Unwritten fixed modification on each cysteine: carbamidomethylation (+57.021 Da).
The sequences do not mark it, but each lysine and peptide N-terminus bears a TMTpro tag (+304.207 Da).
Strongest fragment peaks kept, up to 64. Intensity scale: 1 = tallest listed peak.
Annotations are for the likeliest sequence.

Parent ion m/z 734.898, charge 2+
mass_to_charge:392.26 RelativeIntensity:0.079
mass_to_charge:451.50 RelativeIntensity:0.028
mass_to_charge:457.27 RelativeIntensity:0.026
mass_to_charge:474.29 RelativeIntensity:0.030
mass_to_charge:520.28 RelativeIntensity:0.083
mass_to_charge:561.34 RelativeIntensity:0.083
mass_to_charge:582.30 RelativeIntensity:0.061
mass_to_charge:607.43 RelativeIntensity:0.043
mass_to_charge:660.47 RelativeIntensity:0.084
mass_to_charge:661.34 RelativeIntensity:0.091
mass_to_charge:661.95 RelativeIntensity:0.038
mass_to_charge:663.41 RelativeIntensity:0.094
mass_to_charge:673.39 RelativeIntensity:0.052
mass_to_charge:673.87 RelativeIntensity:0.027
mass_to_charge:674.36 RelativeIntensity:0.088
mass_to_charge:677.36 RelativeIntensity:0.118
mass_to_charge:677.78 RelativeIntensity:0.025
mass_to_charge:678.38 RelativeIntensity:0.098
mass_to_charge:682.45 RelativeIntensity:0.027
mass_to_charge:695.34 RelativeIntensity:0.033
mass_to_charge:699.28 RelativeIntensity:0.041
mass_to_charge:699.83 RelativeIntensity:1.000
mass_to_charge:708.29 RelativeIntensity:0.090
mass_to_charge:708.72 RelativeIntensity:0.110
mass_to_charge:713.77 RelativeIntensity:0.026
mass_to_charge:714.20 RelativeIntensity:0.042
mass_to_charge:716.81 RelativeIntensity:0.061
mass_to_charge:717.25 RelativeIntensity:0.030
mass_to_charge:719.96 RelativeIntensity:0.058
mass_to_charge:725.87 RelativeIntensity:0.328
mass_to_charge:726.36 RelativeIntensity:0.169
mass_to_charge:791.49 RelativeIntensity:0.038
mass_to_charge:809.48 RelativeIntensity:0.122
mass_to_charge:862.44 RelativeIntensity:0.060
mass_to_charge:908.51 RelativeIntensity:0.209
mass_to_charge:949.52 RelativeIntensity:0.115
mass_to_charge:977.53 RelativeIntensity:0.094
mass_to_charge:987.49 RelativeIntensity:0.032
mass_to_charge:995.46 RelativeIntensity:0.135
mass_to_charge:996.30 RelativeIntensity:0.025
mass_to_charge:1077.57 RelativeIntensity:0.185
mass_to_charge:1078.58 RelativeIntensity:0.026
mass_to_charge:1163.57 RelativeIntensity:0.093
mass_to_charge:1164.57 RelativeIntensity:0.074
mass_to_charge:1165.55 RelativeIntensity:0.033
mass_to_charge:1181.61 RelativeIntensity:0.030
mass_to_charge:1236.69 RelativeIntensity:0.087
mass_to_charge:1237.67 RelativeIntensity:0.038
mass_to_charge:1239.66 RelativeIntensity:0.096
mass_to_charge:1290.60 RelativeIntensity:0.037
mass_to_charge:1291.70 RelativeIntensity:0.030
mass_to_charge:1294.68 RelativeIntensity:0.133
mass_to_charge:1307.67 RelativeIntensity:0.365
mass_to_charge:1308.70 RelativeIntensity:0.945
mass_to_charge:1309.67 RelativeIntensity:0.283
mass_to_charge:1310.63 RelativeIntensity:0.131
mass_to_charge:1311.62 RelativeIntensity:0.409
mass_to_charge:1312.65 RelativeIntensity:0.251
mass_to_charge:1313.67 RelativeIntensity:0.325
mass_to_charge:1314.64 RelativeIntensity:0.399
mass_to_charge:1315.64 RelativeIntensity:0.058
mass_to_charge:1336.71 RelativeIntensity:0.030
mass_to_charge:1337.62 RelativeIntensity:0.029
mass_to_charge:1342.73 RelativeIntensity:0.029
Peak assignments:
* 392.26 = b1
* 457.27 = y3-NH3
* 474.29 = y3
* 520.28 = b2
* 561.34 = y4
* 607.43 = b3
* 660.47 = y5 or b4-H2O
* 661.34 = b4-NH3
* 678.38 = b4
* 725.87 = precursor-H2O²⁺
* 809.48 = b5
* 862.44 = y7
* 908.51 = b6
* 949.52 = y8
* 977.53 = b7-H2O
* 995.46 = b7
* 996.30 = b7 isotope
* 1077.57 = y9
* 1078.58 = y9 isotope
* 1163.57 = b8-H2O
* 1181.61 = b8
* 1294.68 = b9
Proposed sequence: SQSAMVSWIR
Estimated confidence: firm, 99%
Mods: only the fixed ones | Molecular formula: C58[13C]7H106N16[15N]2O18S | Explained intensity: 27% | Bonds covered: 9 of 9 | Neutral mass: 1467.781 Da | Residues whose order the peaks leave open: none

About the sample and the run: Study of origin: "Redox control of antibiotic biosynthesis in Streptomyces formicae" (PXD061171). The sample was taken from Streptomyces formicae. Experimental condition: material: whole-cell biomass; medium: SFM agar; time: 5 days growth. The proteins were cleaved with trypsin. Which instrument and fragmentation? Orbitrap Eclipse and CID. Fragment tolerance: 0.5 m/z.